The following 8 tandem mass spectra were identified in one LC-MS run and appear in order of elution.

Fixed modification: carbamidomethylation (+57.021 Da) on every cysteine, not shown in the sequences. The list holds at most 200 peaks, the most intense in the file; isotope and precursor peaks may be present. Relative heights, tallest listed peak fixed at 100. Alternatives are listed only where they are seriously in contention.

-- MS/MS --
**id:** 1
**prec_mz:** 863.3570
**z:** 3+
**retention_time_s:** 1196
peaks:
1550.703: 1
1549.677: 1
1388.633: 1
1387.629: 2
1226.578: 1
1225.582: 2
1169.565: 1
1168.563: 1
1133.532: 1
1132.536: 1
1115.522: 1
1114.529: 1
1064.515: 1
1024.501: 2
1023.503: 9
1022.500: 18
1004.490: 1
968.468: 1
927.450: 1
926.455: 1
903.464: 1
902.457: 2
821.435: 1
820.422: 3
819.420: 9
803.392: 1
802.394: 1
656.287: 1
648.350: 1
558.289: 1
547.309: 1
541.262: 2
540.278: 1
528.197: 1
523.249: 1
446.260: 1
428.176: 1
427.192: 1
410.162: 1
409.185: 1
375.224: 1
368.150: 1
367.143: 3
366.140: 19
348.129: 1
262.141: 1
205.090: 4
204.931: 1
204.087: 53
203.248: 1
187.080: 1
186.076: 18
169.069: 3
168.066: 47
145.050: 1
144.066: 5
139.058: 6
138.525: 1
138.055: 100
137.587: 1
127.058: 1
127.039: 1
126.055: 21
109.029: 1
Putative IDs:
- GN(HexNAc4Hex5Fuc1)TTAIDK (prob. 0.90)
Calculated mass: 2587.0529 Da
Intensity explained: 87%
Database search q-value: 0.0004
Neutral mass: 2587.049 Da
Marked peaks:
y3 375.22
y4 446.26
y5 547.31
b6 558.29
b5-H2O 427.19
b6-NH3 541.26
oxonium HexNAc fragment 138.06
oxonium HexNAc fragment 144.07
oxonium HexNAc-2H2O 168.07
oxonium HexNAc-H2O 186.08
oxonium HexNAc 204.09
oxonium HexHexNAc 366.14
Y0 819.42
Y1 1022.50
Y1+Fuc 1168.56
Y2 1225.58
Y3 1387.63
Y4 1549.68
oxonium HexNAc fragment iso1 139.06
oxonium HexNAc-2H2O iso1 169.07
oxonium HexNAc-H2O iso1 187.08
oxonium HexNAc iso1 205.09
oxonium HexHexNAc iso1 367.14
oxonium HexHexNAc iso2 368.15
Y0 iso1 820.42
Y1 iso1 1023.50
Y1 iso2 1024.50
Y1+Fuc iso1 1169.57
Y2 iso1 1226.58
Y3 iso1 1388.63

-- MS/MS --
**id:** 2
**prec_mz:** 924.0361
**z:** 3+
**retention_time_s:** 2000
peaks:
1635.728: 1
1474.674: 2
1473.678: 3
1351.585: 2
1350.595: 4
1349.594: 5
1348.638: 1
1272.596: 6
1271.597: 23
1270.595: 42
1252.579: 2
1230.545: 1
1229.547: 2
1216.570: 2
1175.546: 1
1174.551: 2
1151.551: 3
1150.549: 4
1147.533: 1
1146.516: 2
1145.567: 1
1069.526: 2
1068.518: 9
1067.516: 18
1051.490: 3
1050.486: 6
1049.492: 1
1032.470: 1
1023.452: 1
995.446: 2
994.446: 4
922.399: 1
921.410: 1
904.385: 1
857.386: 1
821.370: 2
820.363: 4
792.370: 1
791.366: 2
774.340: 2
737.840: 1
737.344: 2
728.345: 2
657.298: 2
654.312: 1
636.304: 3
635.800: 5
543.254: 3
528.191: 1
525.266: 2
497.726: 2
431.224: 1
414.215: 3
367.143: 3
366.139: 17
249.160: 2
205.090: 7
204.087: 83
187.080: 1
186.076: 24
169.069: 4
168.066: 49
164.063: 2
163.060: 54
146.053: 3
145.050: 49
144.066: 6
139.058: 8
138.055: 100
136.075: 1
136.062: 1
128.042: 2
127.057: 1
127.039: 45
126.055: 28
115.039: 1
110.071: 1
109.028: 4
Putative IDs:
- YIHEN(HexNAc2Hex8)YTK (prob. 0.90)
Calculated mass: 2769.0897 Da
Intensity explained: 64%
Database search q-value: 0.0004
Neutral mass: 2769.086 Da
Marked peaks:
y4 525.27
y5 654.31
y6 791.37
b3 414.22
b4 543.25
b5 657.30
b6 820.36
b7 921.41
y6-NH3 774.34
a2 249.16
a6 792.37
oxonium HexNAc fragment 138.06
oxonium HexNAc fragment 144.07
oxonium HexNAc-2H2O 168.07
oxonium HexNAc-H2O 186.08
oxonium HexNAc 204.09
oxonium HexHexNAc 366.14
oxonium Hex2HexNAc 528.19
Y1^2 635.80
Y2^2 737.34
Y0 1067.52
Y1 1270.60
Y2 1473.68
Y3 1635.73
imm(H) 110.07
oxonium HexNAc fragment iso1 139.06
oxonium HexNAc-2H2O iso1 169.07
oxonium HexNAc-H2O iso1 187.08
oxonium HexNAc iso1 205.09
oxonium HexHexNAc iso1 367.14
Y1^2 iso1 636.30
Y2^2 iso1 737.84
b6 iso1 821.37
Y0 iso1 1068.52
Y0 iso2 1069.53
Y1 iso1 1271.60
Y1 iso2 1272.60
Y2 iso1 1474.67

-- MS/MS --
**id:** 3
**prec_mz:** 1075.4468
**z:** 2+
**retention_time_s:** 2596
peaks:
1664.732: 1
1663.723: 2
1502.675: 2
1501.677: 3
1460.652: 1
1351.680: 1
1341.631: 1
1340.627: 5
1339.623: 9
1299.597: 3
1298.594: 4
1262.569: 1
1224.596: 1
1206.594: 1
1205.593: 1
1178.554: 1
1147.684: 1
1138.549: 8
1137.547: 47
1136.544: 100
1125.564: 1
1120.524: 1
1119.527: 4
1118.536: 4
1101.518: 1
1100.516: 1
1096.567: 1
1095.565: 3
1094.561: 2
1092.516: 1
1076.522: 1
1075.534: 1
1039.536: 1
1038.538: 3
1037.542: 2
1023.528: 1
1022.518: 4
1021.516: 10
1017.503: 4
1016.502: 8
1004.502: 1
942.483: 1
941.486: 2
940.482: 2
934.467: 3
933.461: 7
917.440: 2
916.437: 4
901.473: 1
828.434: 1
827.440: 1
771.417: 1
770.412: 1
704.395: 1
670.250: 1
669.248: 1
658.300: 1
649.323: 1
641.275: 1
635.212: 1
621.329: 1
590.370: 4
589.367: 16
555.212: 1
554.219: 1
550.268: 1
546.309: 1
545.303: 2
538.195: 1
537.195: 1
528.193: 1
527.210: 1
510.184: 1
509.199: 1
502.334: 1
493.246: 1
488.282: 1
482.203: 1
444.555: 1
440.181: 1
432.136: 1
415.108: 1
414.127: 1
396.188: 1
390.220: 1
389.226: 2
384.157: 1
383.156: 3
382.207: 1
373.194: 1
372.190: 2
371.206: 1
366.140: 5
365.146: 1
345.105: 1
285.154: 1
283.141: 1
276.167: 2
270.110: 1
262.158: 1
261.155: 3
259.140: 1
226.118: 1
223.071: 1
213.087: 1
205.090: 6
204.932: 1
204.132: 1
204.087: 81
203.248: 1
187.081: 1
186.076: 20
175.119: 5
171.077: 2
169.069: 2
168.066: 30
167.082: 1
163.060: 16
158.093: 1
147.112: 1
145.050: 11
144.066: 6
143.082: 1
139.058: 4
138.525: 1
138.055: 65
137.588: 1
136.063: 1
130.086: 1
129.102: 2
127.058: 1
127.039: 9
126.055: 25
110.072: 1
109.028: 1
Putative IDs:
- DN(HexNAc2Hex5)DSLITR (prob. 0.90)
Calculated mass: 2148.8792 Da
Intensity explained: 70%
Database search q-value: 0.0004
Neutral mass: 2148.879 Da
Marked peaks:
y1 175.12
y2 276.17
y4 502.33
y5 589.37
y6 704.40
y2-NH3 259.14
b5-H2O 527.21
oxonium HexNAc fragment 138.06
oxonium HexNAc fragment 144.07
oxonium HexNAc-2H2O 168.07
oxonium HexNAc-H2O 186.08
oxonium HexNAc 204.09
oxonium HexHexNAc 366.14
oxonium Hex2HexNAc 528.19
Y0 933.46
Y1 1136.54
Y2 1339.62
Y3 1501.68
Y4 1663.72
oxonium HexNAc fragment iso1 139.06
oxonium HexNAc-2H2O iso1 169.07
oxonium HexNAc-H2O iso1 187.08
oxonium HexNAc iso1 205.09
y5 iso1 590.37
Y0 iso1 934.47
Y1 iso1 1137.55
Y1 iso2 1138.55
Y2 iso1 1340.63
Y2 iso2 1341.63
Y3 iso1 1502.68
Y4 iso1 1664.73

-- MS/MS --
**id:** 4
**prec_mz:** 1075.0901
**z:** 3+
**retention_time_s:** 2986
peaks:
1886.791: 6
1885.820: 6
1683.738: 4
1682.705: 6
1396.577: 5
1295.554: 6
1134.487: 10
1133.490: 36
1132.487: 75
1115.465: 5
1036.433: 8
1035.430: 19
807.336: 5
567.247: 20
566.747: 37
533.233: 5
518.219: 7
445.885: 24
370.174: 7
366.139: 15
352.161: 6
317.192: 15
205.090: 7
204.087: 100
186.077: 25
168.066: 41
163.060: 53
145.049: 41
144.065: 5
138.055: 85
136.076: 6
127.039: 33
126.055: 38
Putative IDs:
- N(HexNAc2Hex7)ATTYPPMCSQDAAR (prob. 0.90)
Calculated mass: 3222.2474 Da
Intensity explained: 73%
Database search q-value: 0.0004
Neutral mass: 3222.248 Da
Marked peaks:
y3 317.19
y7 807.34
y9 1035.43
y9^2 518.22
y10 1132.49
y10^2 566.75
y11 1295.55
y12 1396.58
y10-NH3 1115.47
b4-H2O 370.17
b5-H2O 533.23
oxonium HexNAc fragment 138.06
oxonium HexNAc fragment 144.07
oxonium HexNAc-2H2O 168.07
oxonium HexNAc-H2O 186.08
oxonium HexNAc 204.09
oxonium HexHexNAc 366.14
Y0 1682.71
Y1 1885.82
imm(Y) 136.08
oxonium HexNAc iso1 205.09
y10^2 iso1 567.25
y9 iso1 1036.43
y10 iso1 1133.49
y10 iso2 1134.49

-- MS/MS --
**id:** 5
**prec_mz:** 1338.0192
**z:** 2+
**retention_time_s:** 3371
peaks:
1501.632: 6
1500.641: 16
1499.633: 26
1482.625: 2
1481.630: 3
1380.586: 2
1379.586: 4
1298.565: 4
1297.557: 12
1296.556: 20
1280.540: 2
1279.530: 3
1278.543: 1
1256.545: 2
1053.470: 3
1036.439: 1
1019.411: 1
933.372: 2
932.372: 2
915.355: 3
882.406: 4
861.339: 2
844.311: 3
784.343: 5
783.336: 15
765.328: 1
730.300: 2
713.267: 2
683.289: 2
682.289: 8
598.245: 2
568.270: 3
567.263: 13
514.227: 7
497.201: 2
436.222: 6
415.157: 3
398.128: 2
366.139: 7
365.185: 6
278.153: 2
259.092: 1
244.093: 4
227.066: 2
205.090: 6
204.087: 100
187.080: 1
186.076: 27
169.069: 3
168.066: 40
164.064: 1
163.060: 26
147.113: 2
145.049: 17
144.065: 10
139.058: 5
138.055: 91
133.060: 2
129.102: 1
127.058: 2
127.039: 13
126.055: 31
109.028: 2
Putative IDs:
- DQGN(HexNAc2Hex6)VTDMASMK (prob. 0.90)
Calculated mass: 2674.0243 Da
Intensity explained: 81%
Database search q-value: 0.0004
Neutral mass: 2674.024 Da
Marked peaks:
y1 147.11
y2 278.15
y3 365.19
y4 436.22
y5 567.26
y6 682.29
y7 783.34
y8 882.41
y10 1053.47
b2 244.09
b4 415.16
b5 514.23
b7 730.30
b8 861.34
b9 932.37
b10 1019.41
y1-H2O 129.10
y7-H2O 765.33
y10-NH3 1036.44
b2-NH3 227.07
b4-NH3 398.13
b5-NH3 497.20
b6-NH3 598.25
b7-NH3 713.27
b8-NH3 844.31
b9-NH3 915.36
oxonium HexNAc fragment 138.06
oxonium HexNAc fragment 144.07
oxonium HexNAc-2H2O 168.07
oxonium HexNAc-H2O 186.08
oxonium HexNAc 204.09
oxonium HexHexNAc 366.14
Y0 1296.56
Y1 1499.63
oxonium HexNAc fragment iso1 139.06
oxonium HexNAc-2H2O iso1 169.07
oxonium HexNAc-H2O iso1 187.08
oxonium HexNAc iso1 205.09
y5 iso1 568.27
y6 iso1 683.29
y7 iso1 784.34
b9 iso1 933.37
Y0 iso1 1297.56
Y0 iso2 1298.57
Y1 iso1 1500.64
Y1 iso2 1501.63

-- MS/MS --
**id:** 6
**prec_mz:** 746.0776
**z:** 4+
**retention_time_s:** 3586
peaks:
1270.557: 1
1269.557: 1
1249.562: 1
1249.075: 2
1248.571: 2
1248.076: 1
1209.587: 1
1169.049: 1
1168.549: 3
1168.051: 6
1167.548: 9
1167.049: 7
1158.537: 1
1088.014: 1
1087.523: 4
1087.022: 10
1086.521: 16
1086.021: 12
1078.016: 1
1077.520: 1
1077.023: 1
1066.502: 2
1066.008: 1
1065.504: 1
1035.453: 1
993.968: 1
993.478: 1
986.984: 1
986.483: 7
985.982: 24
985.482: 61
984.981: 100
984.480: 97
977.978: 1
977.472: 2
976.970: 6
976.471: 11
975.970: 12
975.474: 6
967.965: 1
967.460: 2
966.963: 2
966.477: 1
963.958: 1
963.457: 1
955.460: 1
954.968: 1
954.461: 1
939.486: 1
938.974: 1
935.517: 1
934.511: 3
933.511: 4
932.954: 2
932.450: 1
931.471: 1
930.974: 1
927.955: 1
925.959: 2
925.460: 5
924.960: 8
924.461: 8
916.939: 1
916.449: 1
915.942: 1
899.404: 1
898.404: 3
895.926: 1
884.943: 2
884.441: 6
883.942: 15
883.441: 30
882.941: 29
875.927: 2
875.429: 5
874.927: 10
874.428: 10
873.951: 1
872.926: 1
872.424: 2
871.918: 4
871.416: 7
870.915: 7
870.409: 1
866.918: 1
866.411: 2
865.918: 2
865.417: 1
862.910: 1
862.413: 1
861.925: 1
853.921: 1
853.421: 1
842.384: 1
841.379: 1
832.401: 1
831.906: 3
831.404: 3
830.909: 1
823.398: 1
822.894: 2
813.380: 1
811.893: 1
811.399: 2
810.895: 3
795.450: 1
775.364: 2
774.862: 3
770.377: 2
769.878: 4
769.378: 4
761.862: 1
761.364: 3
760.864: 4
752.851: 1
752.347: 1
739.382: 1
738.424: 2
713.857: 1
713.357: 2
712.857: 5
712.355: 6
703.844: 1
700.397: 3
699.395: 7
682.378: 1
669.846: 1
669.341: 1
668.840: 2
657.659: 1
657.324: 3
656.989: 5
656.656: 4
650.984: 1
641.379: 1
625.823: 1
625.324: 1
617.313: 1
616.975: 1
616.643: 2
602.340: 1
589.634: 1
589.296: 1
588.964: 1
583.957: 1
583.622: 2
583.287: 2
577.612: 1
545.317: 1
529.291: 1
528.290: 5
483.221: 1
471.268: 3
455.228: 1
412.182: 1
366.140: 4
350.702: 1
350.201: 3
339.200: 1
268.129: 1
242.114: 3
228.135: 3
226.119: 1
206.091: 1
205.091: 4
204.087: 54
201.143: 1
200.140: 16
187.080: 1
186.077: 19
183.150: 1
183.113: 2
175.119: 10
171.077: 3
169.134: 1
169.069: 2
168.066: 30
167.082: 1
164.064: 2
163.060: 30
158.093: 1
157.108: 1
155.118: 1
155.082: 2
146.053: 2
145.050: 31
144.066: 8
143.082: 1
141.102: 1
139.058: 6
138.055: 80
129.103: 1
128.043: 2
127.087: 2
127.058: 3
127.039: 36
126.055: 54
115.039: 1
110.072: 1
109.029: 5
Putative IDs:
- NIN(HexNAc2Hex5)SSCRPHPGAWLR (prob. 0.90)
Calculated mass: 2980.2867 Da
Intensity explained: 65%
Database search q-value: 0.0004
Neutral mass: 2980.281 Da
Marked peaks:
y1 175.12
y4 545.32
y5 602.34
y6 699.40
y6^2 350.20
y8 933.51
y10^2 625.32
y11^2 668.84
y12^2 712.36
y13^2 769.38
b2 228.14
y1-H2O 157.11
y1-NH3 158.09
y4-NH3 528.29
y13-NH3^2 760.86
a2 200.14
oxonium HexNAc fragment 138.06
oxonium HexNAc fragment 144.07
oxonium HexNAc-2H2O 168.07
oxonium HexNAc-H2O 186.08
oxonium HexNAc 204.09
oxonium HexHexNAc 366.14
Y0^3 588.96
Y1^3 656.66
Y0^2 882.94
Y1^2 984.48
Y2^2 1086.02
Y3^2 1167.05
Y4^2 1248.08
internal PG-CO 127.09
internal PG 155.08
internal PGA 226.12
imm(H) 110.07
oxonium HexNAc fragment iso1 139.06
oxonium HexNAc-2H2O iso1 169.07
oxonium HexNAc-H2O iso1 187.08
a2 iso1 201.14
oxonium HexNAc iso1 205.09
y6^2 iso1 350.70
y4-NH3 iso1 529.29
Y0^3 iso1 589.30
Y0^3 iso2 589.63
y10^2 iso1 625.82
Y1^3 iso1 656.99
Y1^3 iso2 657.32
Y1^3 iso3 657.66
y11^2 iso1 669.34
y11^2 iso2 669.85
y6 iso1 700.40
y12^2 iso1 712.86
y12^2 iso2 713.36
y12^2 iso3 713.86
y13-NH3^2 iso1 761.36
y13-NH3^2 iso2 761.86
y13^2 iso1 769.88
y13^2 iso2 770.38
Y0^2 iso1 883.44
Y0^2 iso2 883.94
Y0^2 iso3 884.44
y8 iso1 934.51
y8 iso2 935.52
Y1^2 iso1 984.98
Y1^2 iso2 985.48
Y1^2 iso3 985.98
Y2^2 iso1 1086.52
Y2^2 iso2 1087.02
Y2^2 iso3 1087.52
Y3^2 iso1 1167.55
Y3^2 iso2 1168.05
Y3^2 iso3 1168.55
Y4^2 iso1 1248.57
Y4^2 iso2 1249.08

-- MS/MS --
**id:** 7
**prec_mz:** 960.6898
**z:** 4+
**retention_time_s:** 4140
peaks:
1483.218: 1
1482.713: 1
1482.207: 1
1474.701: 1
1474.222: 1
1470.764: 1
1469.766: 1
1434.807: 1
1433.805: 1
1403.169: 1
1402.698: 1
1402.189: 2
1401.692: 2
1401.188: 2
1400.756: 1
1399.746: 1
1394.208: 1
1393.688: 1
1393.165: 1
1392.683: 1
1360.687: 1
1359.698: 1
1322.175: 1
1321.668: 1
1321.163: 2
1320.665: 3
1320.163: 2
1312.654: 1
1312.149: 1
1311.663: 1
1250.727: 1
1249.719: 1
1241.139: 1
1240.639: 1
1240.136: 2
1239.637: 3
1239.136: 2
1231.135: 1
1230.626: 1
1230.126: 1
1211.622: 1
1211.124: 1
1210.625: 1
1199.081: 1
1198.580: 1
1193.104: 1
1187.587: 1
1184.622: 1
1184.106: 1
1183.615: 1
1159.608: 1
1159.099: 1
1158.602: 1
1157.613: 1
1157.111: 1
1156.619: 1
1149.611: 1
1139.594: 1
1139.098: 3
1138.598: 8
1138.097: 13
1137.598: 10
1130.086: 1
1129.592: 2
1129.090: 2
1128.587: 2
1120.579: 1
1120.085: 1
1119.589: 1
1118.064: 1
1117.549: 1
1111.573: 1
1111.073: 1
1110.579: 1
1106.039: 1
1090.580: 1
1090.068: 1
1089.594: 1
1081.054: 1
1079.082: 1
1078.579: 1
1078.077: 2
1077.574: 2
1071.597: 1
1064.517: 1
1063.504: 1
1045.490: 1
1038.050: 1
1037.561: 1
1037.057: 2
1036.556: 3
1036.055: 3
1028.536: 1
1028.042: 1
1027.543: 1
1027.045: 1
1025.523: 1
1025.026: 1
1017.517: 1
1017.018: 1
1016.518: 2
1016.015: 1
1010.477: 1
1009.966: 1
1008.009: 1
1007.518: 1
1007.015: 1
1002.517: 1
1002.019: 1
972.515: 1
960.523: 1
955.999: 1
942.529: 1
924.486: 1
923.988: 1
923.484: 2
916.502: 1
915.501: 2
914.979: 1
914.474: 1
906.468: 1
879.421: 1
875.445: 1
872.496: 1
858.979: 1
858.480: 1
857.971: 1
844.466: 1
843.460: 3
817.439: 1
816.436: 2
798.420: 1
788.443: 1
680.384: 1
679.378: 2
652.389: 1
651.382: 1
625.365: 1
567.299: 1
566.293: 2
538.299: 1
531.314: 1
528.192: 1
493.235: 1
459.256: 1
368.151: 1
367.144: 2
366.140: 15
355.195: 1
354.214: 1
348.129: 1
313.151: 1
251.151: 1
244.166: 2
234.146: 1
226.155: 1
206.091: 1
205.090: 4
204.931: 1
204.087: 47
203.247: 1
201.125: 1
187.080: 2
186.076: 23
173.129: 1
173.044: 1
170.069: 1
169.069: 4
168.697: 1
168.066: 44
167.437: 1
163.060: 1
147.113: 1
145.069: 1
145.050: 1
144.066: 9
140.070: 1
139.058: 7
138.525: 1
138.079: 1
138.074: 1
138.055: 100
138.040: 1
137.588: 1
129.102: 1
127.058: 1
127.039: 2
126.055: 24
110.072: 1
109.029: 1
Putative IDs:
- SLLDHLHVGVGRDNVSQPK with an N-glycan of about 1769 Da, composition not settled (prob. 0.90)
Neutral mass: 3838.730 Da
Marked peaks:
y2 244.17
b5 566.29
b6 679.38
b7 816.44
b8 915.50
y1-H2O 129.10
y2-H2O 226.16
y3-H2O 354.21
a5 538.30
a6 651.38
a7 788.44
oxonium HexNAc fragment 138.06
oxonium HexNAc fragment 144.07
oxonium HexNAc-2H2O 168.07
oxonium HexNAc-H2O 186.08
oxonium HexNAc 204.09
oxonium HexHexNAc 366.14
Y0^2 1036.06
Y1^2 1137.60
Y2^2 1239.14
Y3^2 1320.16
Y4^2 1401.19
internal HL 251.15
internal SQP 313.15
oxonium HexNAc fragment iso1 145.07
oxonium HexNAc-2H2O iso1 169.07
oxonium HexNAc-H2O iso1 187.08
oxonium HexNAc iso1 205.09
oxonium HexNAc iso2 206.09
oxonium HexHexNAc iso1 367.14
oxonium HexHexNAc iso2 368.15
b5 iso1 567.30
a6 iso1 652.39
b6 iso1 680.38
b7 iso1 817.44
b8 iso1 916.50
Y0^2 iso1 1036.56
Y0^2 iso2 1037.06
Y0^2 iso3 1037.56
Y1^2 iso1 1138.10
Y1^2 iso2 1138.60
Y1^2 iso3 1139.10
Y2^2 iso1 1239.64
Y2^2 iso2 1240.14
Y2^2 iso3 1240.64
Y3^2 iso1 1320.67
Y3^2 iso2 1321.16
Y3^2 iso3 1321.67
Y4^2 iso1 1401.69
Y4^2 iso2 1402.19
Y4^2 iso3 1402.70

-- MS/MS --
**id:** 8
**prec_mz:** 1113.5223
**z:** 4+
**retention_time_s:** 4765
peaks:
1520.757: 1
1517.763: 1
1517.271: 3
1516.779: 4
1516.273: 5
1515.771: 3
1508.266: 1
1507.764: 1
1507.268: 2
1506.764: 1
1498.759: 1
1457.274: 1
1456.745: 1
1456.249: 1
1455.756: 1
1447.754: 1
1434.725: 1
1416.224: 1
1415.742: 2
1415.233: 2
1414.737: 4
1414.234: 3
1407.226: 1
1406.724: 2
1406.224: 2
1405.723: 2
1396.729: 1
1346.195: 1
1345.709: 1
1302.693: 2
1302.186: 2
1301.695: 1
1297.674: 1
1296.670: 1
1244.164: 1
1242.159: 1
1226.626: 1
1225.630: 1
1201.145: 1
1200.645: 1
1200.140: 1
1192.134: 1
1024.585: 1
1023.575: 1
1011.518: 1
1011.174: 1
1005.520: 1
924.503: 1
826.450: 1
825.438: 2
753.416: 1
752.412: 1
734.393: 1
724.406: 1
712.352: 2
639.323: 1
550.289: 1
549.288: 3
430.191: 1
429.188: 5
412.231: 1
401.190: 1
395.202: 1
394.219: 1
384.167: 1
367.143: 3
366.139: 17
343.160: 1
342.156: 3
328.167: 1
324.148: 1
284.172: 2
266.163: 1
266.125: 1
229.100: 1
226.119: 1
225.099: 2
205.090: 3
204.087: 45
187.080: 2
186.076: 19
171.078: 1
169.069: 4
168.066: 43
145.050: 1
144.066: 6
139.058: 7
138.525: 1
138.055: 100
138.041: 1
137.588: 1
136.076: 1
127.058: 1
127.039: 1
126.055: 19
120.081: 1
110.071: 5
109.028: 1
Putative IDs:
- FGHSPLIN(HexNAc4Hex5)LTGGLSHASDVVLYHQHK as its M+1 isotope (prob. 0.90)
Calculated mass: 4449.0382 Da
Intensity explained: 82%
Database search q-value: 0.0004
Neutral mass: 4450.060 Da (M+1 peak)
Marked peaks:
y2 284.17
y3 412.23
y4 549.29
y5 712.35
y6 825.44
y8 1023.58
y10 1225.63
y11 1296.67
b3 342.16
b4 429.19
b6 639.32
b7 752.41
y2-H2O 266.16
y3-H2O 394.22
oxonium HexNAc fragment 138.06
oxonium HexNAc fragment 144.07
oxonium HexNAc-2H2O 168.07
oxonium HexNAc-H2O 186.08
oxonium HexNAc 204.09
oxonium HexHexNAc 366.14
Y0^2 1414.23
Y1^2 1515.77
internal HS 225.10
internal HQ 266.13
internal GLSH 395.20
imm(H) 110.07
oxonium HexNAc fragment iso1 139.06
oxonium HexNAc-2H2O iso1 169.07
oxonium HexNAc-H2O iso1 187.08
oxonium HexNAc iso1 205.09
b3 iso1 343.16
oxonium HexHexNAc iso1 367.14
b4 iso1 430.19
y4 iso1 550.29
b7 iso1 753.42
y8 iso1 1024.59
y10 iso1 1226.63
y11 iso1 1297.67
Y0^2 iso1 1414.74
Y0^2 iso2 1415.23
Y0^2 iso3 1415.74
Y1^2 iso1 1516.27
Y1^2 iso2 1516.78
Y1^2 iso3 1517.27

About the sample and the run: Taxonomy: Mus musculus. Tissue proteins digested, glycopeptides enriched and desialylated (sialidase), optionally fractionated on ODS; analysed on monolithic column nanoLC with LTQ Orbitrap Velos, data-dependent HCD. Sample details: material: liver. Proteolytic enzyme: trypsin. Run on LTQ Orbitrap Velos.